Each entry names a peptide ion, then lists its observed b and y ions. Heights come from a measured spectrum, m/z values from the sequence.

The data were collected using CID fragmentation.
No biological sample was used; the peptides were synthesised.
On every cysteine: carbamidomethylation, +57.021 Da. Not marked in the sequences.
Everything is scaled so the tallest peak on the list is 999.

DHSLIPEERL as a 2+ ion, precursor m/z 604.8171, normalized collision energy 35
253.093	245	b2
288.203	18	y2
322.174	116	y5(2+)
332.177	1	b6(2+)
340.125	68	b3
396.698	1	b7(2+)
417.246	143	y3
435.258	154	y7(2+)
453.209	180	b4
461.219	1	b8(2+)
478.774	1	y8(2+)
539.270	55	b9(2+)
546.288	10	y4
547.304	97	y9(2+)
566.293	566	b5
643.341	999	y5
663.346	5	b6
756.425	242	y6
792.389	42	b7
869.509	187	y7
921.431	7	b8
956.541	328	y8
1077.532	1	b9

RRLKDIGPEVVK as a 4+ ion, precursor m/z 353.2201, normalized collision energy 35
123.594	1	y2(2+)
142.769	3	b3(3+)
147.113	143	y1
157.108	13	b2(2+)
173.128	30	y3(2+)
223.810	26	b5(3+)
237.650	2	y4(2+)
246.181	136	y2
261.505	15	b6(3+)
277.698	60	b4(2+)
280.512	35	b7(3+)
286.176	559	y5(2+)
312.863	467	b8(3+)
313.210	467	b2
314.687	80	y6(2+)
328.862	4	y9(3+)
335.211	252	b5(2+)
345.250	356	y3
366.557	2	y10(3+)
371.229	24	y7(2+)
388.900	212	b10(3+)
391.753	160	b6(2+)
418.591	8	y11(3+)
420.264	999	b7(2+)
421.923	54	b11(3+)
426.294	13	b3
468.791	3	b8(2+)
474.292	227	y4
492.790	2	y9(2+)
533.312	239	b9(2+)
549.332	1	y10(2+)
554.389	6	b4
571.345	147	y5
582.846	290	b10(2+)
628.366	19	y6
632.380	1	b11(2+)
669.415	4	b5
741.451	3	y7

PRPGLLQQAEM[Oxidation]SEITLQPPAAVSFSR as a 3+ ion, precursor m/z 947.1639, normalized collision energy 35
298.164	2	y5(2+)
351.214	7	b3
369.201	5	y7(2+)
381.735	12	b7(2+)
408.235	10	b4
409.219	16	y3
445.764	13	b8(2+)
466.253	130	y9(2+)
496.251	32	y4
521.319	41	b5
530.283	10	y10(2+)
595.320	17	y5
619.322	21	b11(2+)
634.404	26	b6
637.349	16	y12(2+)
666.357	32	y6
727.359	82	b13(2+)
737.394	35	y7
758.412	19	y14(2+)
762.462	64	b7
783.901	84	b14(2+)
834.425	130	b15(2+)
834.447	130	y8
875.446	52	y16(2+)
890.521	200	b8
890.967	200	b16(2+)
931.500	999	y9
954.996	20	b17(2+)
961.558	15	b9
975.485	2	y18(2+)
1003.522	43	b18(2+)
1039.515	11	y19(2+)
1059.558	160	y10
1087.567	18	b20(2+)
1090.600	34	b10
1123.086	8	b21(2+)
1172.620	86	b22(2+)
1172.642	86	y11
1216.628	10	y22(2+)
1237.636	26	b11
1273.690	63	y12
1293.665	31	y24(2+)
1371.716	5	y25(2+)
1386.774	11	y13
1453.710	9	b13
1515.817	5	y14
1566.794	41	b14
1780.926	5	b16
1908.985	24	b17

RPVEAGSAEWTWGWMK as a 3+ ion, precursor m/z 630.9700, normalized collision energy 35
232.620	1	y3(2+)
241.640	2	b4(2+)
254.161	9	b2
261.131	10	y4(2+)
277.158	4	b5(2+)
278.153	203	y2
305.669	7	b6(2+)
349.185	23	b7(2+)
353.230	20	b3
354.170	20	y5(2+)
384.704	106	b8(2+)
404.694	105	y6(2+)
449.225	460	b9(2+)
464.233	347	y3
482.272	36	b4
497.734	278	y7(2+)
521.254	531	y4
542.265	570	b10(2+)
553.309	99	b5
562.255	124	y8(2+)
592.788	695	b11(2+)
597.774	59	y9(2+)
610.331	76	b6
641.290	15	y10(2+)
669.800	28	y11(2+)
685.828	779	b12(2+)
697.363	122	b7
707.333	698	y5
714.339	817	b13(2+)
768.400	223	b8
769.840	96	y13(2+)
807.378	999	b14(2+)
808.381	788	y6
819.375	11	y14(2+)
872.899	762	b15(2+)
897.442	372	b9
994.460	383	y7
1083.522	49	b10
1123.503	95	y8
1184.569	20	b11
1194.540	7	y9
1281.572	1	y10
1338.594	1	y11
1370.649	1	b12
1409.631	1	y12
1427.670	1	b13

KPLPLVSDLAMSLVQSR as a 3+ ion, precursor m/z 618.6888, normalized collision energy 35
175.119	6	y1
226.155	10	b2
245.143	8	y4(2+)
262.151	123	y2
301.685	10	y5(2+)
324.726	2	b6(2+)
339.239	44	b3
345.201	15	y6(2+)
368.242	2	b7(2+)
390.210	331	y3
410.721	94	y7(2+)
436.292	1	b4
446.239	18	y8(2+)
482.297	79	b9(2+)
489.278	999	y4
502.781	8	y9(2+)
517.816	259	b10(2+)
549.376	15	b5
560.295	7	y10(2+)
583.336	339	b11(2+)
602.362	223	y5
626.852	68	b12(2+)
648.444	36	b6
653.345	6	y12(2+)
683.394	740	b13(2+)
689.394	355	y6
709.887	3	y13(2+)
732.928	402	b14(2+)
735.476	21	b7
758.414	11	y14(2+)
796.958	367	b15(2+)
814.956	13	y15(2+)
820.435	200	y7
840.474	125	b16(2+)
850.503	30	b8
863.482	14	y16(2+)
891.472	57	y8
963.587	39	b9
1004.556	3	y9
1034.625	87	b10
1119.583	2	y10
1165.665	20	b11
1206.615	1	y11
1252.697	10	b12
1365.781	3	b13
1464.849	2	b14

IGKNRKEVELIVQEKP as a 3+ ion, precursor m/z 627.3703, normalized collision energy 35
244.166	9	y2
251.137	4	y4(2+)
299.208	5	b3
349.227	10	b6(2+)
357.213	19	y6(2+)
373.208	7	y3
413.251	5	b4
413.748	23	b7(2+)
413.755	23	y7(2+)
463.283	55	b8(2+)
478.277	3	y8(2+)
501.267	21	y4
527.804	127	b9(2+)
527.811	127	y9(2+)
569.352	33	b5
584.346	144	b10(2+)
592.332	49	y10(2+)
600.335	175	y5
640.888	185	b11(2+)
656.380	16	y11(2+)
690.422	178	b12(2+)
697.447	15	b6
713.419	44	y6
734.430	10	y12(2+)
754.451	336	b13(2+)
791.452	26	y13(2+)
818.973	999	b14(2+)
826.489	59	b7
826.503	59	y7
855.499	8	y14(2+)
883.020	807	b15(2+)
884.010	293	y15(2+)
925.558	12	b8
955.546	15	y8
1054.600	14	b9
1054.614	14	y9
1167.684	6	b10
1183.657	5	y10
1280.769	6	b11
1379.837	12	b12

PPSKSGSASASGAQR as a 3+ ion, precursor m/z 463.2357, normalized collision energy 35
175.119	19	y1
187.611	15	y3(2+)
195.113	5	b2
249.140	6	b5(2+)
259.638	75	y5(2+)
295.156	23	y6(2+)
303.178	64	y2
338.672	143	y7(2+)
374.191	104	y8(2+)
374.215	104	y3
400.201	99	b9(2+)
410.240	77	b4
431.236	546	y4
435.719	231	b10(2+)
446.218	999	y10(2+)
479.235	30	b11(2+)
489.734	9	y11(2+)
497.272	61	b5
507.746	64	b12(2+)
518.268	644	y5
543.265	45	b13(2+)
553.781	58	y12(2+)
589.305	264	y6
597.297	104	y13(2+)
607.294	42	b14(2+)
641.325	28	b7
645.823	355	y14(2+)
676.337	97	y7
712.362	41	b8
747.374	10	y8
799.394	10	b9
834.406	4	y9
870.432	22	b10
891.428	6	y10
978.460	8	y11

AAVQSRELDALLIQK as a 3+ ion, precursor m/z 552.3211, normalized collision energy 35
242.150	84	b3
251.173	2	y4(2+)
275.171	24	y2
307.174	32	b6(2+)
307.715	32	y5(2+)
343.234	30	y6(2+)
370.208	43	b4
371.696	76	b7(2+)
388.255	191	y3
400.747	22	y7(2+)
428.238	244	b8(2+)
457.241	68	b5
457.289	68	y8(2+)
485.751	251	b9(2+)
501.340	319	y4
521.270	226	b10(2+)
521.811	131	y9(2+)
577.812	344	b11(2+)
599.861	75	y10(2+)
613.342	24	b6
614.424	223	y5
634.354	345	b12(2+)
643.377	439	y11(2+)
685.461	175	y6
690.896	152	b13(2+)
707.407	999	y12(2+)
742.384	130	b7
754.925	116	b14(2+)
756.941	728	y13(2+)
792.459	32	y14(2+)
800.488	386	y7
855.468	42	b8
913.572	34	y8
970.495	23	b9
1041.532	45	b10
1042.614	35	y9
1154.616	25	b11
1267.700	7	b12
1380.785	1	b13

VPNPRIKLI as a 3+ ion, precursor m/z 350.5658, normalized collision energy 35
132.102	3	y1
187.144	1	y3(2+)
197.128	10	b2
245.186	7	y2
282.666	1	b5(2+)
339.208	1	b6(2+)
370.263	9	y6(2+)
373.281	1	y3
403.256	5	b7(2+)
408.224	1	b4
427.285	112	y7(2+)
459.798	15	b8(2+)
475.811	999	y8(2+)
486.365	1	y4
564.325	1	b5
642.466	1	y5
677.409	1	b6
739.519	8	y6
805.504	1	b7
853.562	1	y7

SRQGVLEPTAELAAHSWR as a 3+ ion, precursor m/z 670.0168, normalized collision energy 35
215.114	25	b4(2+)
244.140	47	b2
293.148	108	y4(2+)
321.190	5	b6(2+)
328.667	67	y5(2+)
361.198	107	y2
364.185	81	y6(2+)
372.199	35	b3
385.711	38	b7(2+)
420.727	151	y7(2+)
429.220	26	b4
434.238	47	b8(2+)
448.230	368	y3
484.762	48	b9(2+)
485.249	92	y8(2+)
520.280	120	b10(2+)
520.767	164	y9(2+)
528.289	158	b5
571.291	93	y10(2+)
584.801	319	b11(2+)
585.289	893	y4
619.817	667	y11(2+)
641.344	520	b12(2+)
641.373	520	b6
656.326	761	y5
676.862	44	b13(2+)
684.339	35	y12(2+)
712.381	97	b14(2+)
727.363	999	y6
740.881	53	y13(2+)
770.416	903	b7
780.910	142	b15(2+)
790.415	53	y14(2+)
818.926	68	y15(2+)
824.426	212	b16(2+)
840.448	380	y7
867.468	130	b8
882.955	72	y16(2+)
917.466	79	b17(2+)
961.006	11	y17(2+)
968.516	93	b9
969.490	271	y8
1039.553	100	b10
1040.527	162	y9
1141.575	42	y10
1168.596	249	b11
1238.628	74	y11
1281.680	41	b12
1352.717	32	b13
1367.670	2	y12
1423.754	78	b14
1480.754	1	y13
1636.844	1	y15

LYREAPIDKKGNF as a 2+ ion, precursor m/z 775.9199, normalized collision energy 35
280.129	11	y2
337.151	8	y3
365.698	2	b6(2+)
411.229	15	y7(2+)
433.256	17	b3
459.756	4	y8(2+)
465.246	160	y4
495.274	4	y9(2+)
543.801	23	b9(2+)
562.298	83	b4
593.341	464	y5
607.848	371	b10(2+)
633.336	224	b5
636.359	157	b11(2+)
637.846	38	y11(2+)
693.380	359	b12(2+)
708.367	80	y6
719.378	27	y12(2+)
730.388	22	b6
821.452	10	y7
843.472	203	b7
918.504	131	y8
958.499	999	b8
989.541	70	y9
1086.594	343	b9
1118.584	24	y10
1214.689	21	b10
1271.711	11	b11
1274.685	7	y11

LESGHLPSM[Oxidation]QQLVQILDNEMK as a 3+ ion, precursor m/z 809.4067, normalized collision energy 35
243.134	115	b2
261.123	109	y4(2+)
278.153	39	y2
319.169	22	b6(2+)
330.166	86	b3
375.179	23	y6(2+)
387.187	48	b4
407.196	163	y3
411.211	36	b8(2+)
521.239	148	y4
524.246	101	b5
545.284	113	y9(2+)
548.758	191	b10(2+)
612.788	509	b11(2+)
636.266	505	y5
637.330	310	b6
669.330	881	b12(2+)
718.864	724	b13(2+)
734.383	215	b7
749.350	710	y6
782.893	511	b14(2+)
803.402	25	y13(2+)
821.415	157	b8
839.435	834	b15(2+)
862.434	368	y7
895.977	999	b16(2+)
951.987	69	y16(2+)
953.491	493	b17(2+)
968.451	326	b9
990.492	676	y8
1020.516	33	y17(2+)
1075.033	132	b19(2+)
1089.561	390	y9
1092.543	662	y19(2+)
1096.509	149	b10
1140.554	434	b20(2+)
1202.645	94	y10
1224.568	57	b11
1337.652	57	b12
1436.720	63	b13
1677.863	15	b15

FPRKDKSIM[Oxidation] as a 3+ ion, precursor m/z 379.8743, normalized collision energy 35
166.053	75	y1
201.118	3	b3(2+)
245.128	4	b2
247.636	1	y4(2+)
265.166	25	b4(2+)
279.137	13	y2
305.149	5	y5(2+)
322.679	49	b5(2+)
366.169	2	y3
369.197	11	y6(2+)
386.727	22	b6(2+)
401.230	2	b3
430.243	18	b7(2+)
447.247	56	y7(2+)
486.785	254	b8(2+)
494.264	27	y4
495.774	999	y8(2+)
529.325	9	b4
609.291	19	y5
644.352	5	b5
737.386	2	y6
772.446	5	b6
859.478	1	b7

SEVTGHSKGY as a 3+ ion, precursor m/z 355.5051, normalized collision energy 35
182.081	2	y1
217.082	190	b2
239.103	3	y2
296.148	6	y5(2+)
306.143	5	b6(2+)
316.150	13	b3
324.659	20	y6(2+)
349.659	141	b7(2+)
367.198	3	y3
375.182	93	y7(2+)
413.706	1	b8(2+)
417.198	4	b4
424.717	999	y8(2+)
442.217	2	b9(2+)
454.230	9	y4
489.238	46	y9(2+)
591.289	1	y5
611.278	1	b6
648.310	7	y6
749.358	2	y7